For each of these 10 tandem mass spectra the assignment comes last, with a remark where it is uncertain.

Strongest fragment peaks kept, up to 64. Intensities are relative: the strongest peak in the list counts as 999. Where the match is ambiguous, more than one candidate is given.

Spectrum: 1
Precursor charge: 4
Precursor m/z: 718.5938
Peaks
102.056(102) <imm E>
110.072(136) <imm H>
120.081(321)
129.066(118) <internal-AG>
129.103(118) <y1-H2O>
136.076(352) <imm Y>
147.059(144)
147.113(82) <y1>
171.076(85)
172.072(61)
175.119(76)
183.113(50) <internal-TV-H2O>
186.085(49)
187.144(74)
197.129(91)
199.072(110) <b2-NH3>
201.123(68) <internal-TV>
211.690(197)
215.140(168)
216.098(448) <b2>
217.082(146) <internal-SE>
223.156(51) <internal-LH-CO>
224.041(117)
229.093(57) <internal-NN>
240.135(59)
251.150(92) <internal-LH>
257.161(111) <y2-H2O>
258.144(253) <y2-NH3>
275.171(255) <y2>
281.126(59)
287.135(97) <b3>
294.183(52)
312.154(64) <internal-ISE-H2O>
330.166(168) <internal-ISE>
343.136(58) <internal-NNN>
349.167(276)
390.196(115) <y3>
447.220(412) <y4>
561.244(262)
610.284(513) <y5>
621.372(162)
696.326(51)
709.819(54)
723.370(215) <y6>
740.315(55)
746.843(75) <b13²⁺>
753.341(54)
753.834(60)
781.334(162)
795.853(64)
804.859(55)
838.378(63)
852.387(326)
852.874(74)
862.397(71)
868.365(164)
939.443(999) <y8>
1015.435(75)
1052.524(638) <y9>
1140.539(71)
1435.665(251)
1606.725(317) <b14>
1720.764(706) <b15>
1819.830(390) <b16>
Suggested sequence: TNAGC[+71.0371]C[+71.0371]LHVHTVNNNVISELYGDQK (prob. 90%)

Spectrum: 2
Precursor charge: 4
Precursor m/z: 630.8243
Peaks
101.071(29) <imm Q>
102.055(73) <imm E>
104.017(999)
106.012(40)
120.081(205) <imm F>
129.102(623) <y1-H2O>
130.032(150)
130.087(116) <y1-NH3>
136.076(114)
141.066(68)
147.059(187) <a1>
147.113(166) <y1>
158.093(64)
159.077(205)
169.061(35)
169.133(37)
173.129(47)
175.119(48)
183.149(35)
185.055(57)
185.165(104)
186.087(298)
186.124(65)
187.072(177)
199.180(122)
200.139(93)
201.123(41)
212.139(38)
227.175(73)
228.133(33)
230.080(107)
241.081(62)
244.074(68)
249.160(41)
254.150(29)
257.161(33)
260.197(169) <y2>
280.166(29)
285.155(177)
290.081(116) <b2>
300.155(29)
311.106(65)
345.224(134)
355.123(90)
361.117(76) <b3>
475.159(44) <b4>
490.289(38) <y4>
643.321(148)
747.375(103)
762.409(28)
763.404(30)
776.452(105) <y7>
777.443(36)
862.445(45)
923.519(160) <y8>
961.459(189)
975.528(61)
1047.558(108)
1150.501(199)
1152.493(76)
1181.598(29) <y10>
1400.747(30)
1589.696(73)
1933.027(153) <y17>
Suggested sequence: C[+71.0371]DANISLRPIGQEEFGTKTELK (prob. 90%)

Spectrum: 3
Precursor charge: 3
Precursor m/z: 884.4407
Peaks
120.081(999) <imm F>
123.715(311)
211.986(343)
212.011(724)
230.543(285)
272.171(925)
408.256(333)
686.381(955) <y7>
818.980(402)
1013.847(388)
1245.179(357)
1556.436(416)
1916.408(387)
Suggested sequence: DLPAYM(+15.99)VPAVFIQM(+15.99)DELPLTGNGK (prob. 60%)

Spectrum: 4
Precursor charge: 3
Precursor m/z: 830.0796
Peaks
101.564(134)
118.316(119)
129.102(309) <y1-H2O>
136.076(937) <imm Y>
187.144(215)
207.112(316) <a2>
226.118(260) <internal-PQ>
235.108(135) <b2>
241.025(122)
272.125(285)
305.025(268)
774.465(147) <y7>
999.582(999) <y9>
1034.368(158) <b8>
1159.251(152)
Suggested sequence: AYYDDENYVVTGVPQTVNVTIK (prob. 60%)

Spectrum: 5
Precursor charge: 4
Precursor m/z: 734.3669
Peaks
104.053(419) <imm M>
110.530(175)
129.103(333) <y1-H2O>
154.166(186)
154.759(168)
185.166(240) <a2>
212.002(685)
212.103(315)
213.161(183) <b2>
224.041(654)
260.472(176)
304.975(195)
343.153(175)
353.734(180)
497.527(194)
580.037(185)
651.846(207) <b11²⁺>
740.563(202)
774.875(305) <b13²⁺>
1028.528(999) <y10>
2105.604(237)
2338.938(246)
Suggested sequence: IVEHYHPDVVIMDINMPNVNGVEATK (prob. 60%)

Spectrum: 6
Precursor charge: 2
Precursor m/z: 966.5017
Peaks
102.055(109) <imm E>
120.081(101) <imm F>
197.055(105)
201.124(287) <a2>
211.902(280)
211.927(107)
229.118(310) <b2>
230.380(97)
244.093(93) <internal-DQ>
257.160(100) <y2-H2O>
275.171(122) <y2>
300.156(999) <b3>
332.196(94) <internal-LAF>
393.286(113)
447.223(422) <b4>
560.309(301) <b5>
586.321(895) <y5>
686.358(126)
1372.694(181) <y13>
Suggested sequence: DLAFILADSGLTEPVDQK (prob. 90%)
Molecular formula: C86H138N20O30
Monoisotopic mass: 1930.9888 Da
Precursor mass error: +0.0 ppm
Residues the ladder does not order: D1-L2, L6-E13, P14-D16, Q17-K18

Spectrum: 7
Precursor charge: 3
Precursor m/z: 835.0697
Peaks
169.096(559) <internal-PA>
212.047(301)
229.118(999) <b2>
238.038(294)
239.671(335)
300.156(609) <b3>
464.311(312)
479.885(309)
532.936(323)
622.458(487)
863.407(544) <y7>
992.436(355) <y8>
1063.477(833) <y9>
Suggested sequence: IDAVEMLMPALQQAETWQESGR (prob. 60%)

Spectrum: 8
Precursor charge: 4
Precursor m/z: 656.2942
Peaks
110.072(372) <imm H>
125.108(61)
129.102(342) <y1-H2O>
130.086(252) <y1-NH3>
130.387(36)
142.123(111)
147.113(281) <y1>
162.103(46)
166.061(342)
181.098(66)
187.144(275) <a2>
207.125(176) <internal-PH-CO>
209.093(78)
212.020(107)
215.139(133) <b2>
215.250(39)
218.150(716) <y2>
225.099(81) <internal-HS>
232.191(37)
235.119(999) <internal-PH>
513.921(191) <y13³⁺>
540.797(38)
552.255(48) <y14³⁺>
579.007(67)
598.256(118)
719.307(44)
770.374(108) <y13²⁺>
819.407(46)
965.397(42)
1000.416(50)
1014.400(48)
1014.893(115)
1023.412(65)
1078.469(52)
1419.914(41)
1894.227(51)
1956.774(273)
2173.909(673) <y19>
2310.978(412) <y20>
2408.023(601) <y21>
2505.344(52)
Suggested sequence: LTPHSSDDDDSSYRGREEVEEAK (prob. 90%)
Molecular formula: C106H164N32O46
Monoisotopic mass: 2621.1477 Da
Precursor mass error: -0.0 ppm
Residues the ladder does not order: L1-T2, S5-D9, S11-E21

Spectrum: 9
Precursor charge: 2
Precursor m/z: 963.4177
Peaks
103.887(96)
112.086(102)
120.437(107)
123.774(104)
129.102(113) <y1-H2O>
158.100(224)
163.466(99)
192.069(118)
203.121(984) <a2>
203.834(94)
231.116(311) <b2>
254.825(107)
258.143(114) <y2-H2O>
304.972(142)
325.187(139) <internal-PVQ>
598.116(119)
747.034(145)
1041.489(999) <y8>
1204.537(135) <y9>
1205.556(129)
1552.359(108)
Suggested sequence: MVSEGSMYPVQYYDEK (prob. 60%)

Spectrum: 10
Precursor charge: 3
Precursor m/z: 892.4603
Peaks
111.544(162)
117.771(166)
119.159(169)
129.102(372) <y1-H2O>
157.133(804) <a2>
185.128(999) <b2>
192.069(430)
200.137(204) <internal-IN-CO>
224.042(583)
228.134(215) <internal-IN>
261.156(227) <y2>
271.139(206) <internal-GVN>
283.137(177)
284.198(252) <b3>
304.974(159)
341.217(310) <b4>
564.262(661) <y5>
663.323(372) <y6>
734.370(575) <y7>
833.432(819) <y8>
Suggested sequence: AIVGVNGNYINIQDTNGVVAVSSENK (prob. 90%)
Molecular formula: C114H187N33O41
Monoisotopic mass: 2674.3562 Da
Precursor mass error: +1.1 ppm
Residues the ladder does not order: A1-I2, V5-V18, S22-E24, N25-K26

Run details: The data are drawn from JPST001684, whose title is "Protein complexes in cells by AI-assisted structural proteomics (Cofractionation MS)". Taxon: Bacillus subtilis subsp. subtilis str. 168. Digested with trypsin. The instrument used was Q Exactive.